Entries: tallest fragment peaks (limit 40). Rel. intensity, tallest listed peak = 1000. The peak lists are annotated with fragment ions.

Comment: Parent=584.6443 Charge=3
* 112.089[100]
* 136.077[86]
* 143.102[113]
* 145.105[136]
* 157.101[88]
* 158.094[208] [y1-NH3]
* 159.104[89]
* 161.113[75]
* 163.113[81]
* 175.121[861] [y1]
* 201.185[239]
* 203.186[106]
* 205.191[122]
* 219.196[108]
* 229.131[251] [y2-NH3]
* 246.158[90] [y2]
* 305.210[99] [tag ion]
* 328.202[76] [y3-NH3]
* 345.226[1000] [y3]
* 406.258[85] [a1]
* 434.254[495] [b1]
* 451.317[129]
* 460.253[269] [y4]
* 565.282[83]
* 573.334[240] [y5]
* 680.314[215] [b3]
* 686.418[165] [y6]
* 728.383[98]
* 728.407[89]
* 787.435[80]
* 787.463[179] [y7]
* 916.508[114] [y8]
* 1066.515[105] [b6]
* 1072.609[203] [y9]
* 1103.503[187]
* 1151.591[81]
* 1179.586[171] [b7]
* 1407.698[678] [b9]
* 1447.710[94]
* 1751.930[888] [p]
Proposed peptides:
  [iTRAQ8plex]-EMDRETLIDVAR: 99%
Chemical formula: C66[13C]7H126N21[15N]O25S
Calculated monoisotopic mass: 1750.9190 Da
Precursor error: -4.5 ppm
Explained intensity: 75%
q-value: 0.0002

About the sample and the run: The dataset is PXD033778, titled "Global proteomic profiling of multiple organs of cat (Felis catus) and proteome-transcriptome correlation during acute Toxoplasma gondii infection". The sample under study is from Felis catus. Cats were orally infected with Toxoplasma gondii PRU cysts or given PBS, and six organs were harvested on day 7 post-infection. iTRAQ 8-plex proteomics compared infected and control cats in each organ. Sample details: time: 7 days post-infection. Enzymatic digestion was performed using trypsin. These spectra were measured on TripleTOF 5600.